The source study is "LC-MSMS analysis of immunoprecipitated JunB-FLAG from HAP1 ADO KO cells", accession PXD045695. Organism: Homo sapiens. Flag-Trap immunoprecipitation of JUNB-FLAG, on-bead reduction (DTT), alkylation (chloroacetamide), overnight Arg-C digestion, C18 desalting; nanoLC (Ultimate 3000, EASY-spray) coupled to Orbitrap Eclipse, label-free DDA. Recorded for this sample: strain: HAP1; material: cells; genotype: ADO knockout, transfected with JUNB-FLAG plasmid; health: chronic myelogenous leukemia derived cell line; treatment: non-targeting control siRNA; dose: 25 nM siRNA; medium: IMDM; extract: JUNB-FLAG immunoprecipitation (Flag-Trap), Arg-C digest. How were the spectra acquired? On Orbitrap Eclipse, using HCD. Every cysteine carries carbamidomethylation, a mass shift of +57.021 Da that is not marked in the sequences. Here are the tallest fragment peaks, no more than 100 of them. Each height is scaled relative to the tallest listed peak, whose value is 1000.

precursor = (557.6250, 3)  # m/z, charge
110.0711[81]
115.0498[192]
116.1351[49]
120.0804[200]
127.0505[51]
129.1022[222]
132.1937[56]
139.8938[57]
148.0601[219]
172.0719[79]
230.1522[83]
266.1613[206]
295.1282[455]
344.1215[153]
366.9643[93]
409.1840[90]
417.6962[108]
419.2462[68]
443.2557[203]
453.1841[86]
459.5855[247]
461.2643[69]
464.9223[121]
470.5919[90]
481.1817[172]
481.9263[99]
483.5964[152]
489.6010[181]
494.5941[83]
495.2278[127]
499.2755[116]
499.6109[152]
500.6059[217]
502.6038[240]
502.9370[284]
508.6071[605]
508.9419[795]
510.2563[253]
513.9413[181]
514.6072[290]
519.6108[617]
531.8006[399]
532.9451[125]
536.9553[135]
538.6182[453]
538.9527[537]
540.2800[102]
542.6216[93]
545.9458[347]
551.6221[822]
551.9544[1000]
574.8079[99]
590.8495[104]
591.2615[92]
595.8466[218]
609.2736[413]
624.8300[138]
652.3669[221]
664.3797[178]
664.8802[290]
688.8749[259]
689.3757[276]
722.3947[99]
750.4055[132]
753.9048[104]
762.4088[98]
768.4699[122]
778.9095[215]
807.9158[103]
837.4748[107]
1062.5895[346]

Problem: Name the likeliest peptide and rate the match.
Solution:
1. GGGGDHKPQGKKTKFE, probability 99%

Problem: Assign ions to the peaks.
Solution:
* 110.0711 = immonium H
* 115.0498 = b2
* 120.0804 = immonium F
* 148.0601 = y1
* 172.0719 = b3
* 230.1522 = int(KT)
* 266.1613 = int(HK)
* 295.1282 = y2
* 344.1215 = b5
* 409.1840 = b9-NH3^2
* 417.6962 = b9^2
* 419.2462 = y7^2
* 453.1841 = a6
* 481.1817 = b6
* 500.6059 = y13^3
* 510.2563 = b11^2
* 519.6108 = y14^3
* 531.8006 = y9^2
* 538.6182 = y15^3
* 538.9527 = y15^3 iso1
* 551.6221 = precursor-H2O^3
* 551.9544 = precursor-NH3^3
* 591.2615 = b7-H2O
* 595.8466 = y10^2
* 609.2736 = b7
* 624.8300 = b13^2
* 652.3669 = y5
* 664.3797 = y11^2
* 688.8749 = b14^2
* 689.3757 = b14^2 iso1
* 750.4055 = y13^2
* 753.9048 = b15-NH3^2
* 762.4088 = b15^2
* 778.9095 = y14^2
* 837.4748 = y7
* 1062.5895 = y9